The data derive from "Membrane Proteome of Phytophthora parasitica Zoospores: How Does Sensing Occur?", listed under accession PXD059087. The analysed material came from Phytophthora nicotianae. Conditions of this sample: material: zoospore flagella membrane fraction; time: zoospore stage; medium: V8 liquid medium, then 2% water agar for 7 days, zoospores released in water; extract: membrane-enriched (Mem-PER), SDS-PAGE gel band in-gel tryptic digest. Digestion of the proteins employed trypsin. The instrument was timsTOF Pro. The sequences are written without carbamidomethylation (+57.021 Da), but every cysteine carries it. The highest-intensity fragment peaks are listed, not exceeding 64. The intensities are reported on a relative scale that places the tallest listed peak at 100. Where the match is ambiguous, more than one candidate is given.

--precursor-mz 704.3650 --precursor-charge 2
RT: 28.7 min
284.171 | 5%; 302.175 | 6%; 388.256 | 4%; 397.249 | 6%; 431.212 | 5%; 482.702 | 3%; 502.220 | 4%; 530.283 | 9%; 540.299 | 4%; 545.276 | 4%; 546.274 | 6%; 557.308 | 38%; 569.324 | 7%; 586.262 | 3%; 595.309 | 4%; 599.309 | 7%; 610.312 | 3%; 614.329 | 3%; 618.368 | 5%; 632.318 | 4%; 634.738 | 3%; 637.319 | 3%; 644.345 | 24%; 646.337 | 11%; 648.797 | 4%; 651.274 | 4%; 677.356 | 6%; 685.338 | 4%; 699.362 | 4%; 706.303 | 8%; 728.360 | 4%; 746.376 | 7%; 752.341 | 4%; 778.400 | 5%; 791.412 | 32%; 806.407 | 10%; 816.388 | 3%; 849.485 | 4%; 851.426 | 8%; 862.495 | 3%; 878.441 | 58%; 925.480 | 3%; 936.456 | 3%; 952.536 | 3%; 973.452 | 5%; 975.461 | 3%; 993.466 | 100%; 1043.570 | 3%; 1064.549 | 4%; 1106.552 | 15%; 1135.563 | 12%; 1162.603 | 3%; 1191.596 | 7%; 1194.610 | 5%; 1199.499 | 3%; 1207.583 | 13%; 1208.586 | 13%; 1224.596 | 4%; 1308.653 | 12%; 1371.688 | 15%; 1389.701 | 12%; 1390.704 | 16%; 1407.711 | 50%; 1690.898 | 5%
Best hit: VTTIDSFSPDGLR
Confidence in the match: 99%
PTMs: none
Calculated monoisotopic mass: 1406.7042 Da
Error: +8.0 ppm
Intensity explained: 56%
Ion assignments: 557.31 is y5+ | 644.35 is y6+ | 791.41 is y7+ | 878.44 is y8+ | 993.47 is y9+ | 1106.55 is y10+ | 1207.58 is y11+ | 1308.65 is y12+ | 302.18 is b3+ | 530.28 is b5+ | 851.43 is b8+ | 431.21 is y8-NH3++ | 975.46 is y9-H2O+ | 545.28 is y10-NH3++ | 595.31 is y11-H2O++ | 397.25 is b4-H2O+ | 599.31 is b6-H2O+ | 746.38 is b7-H2O+ | 1208.59 is y11+ M+1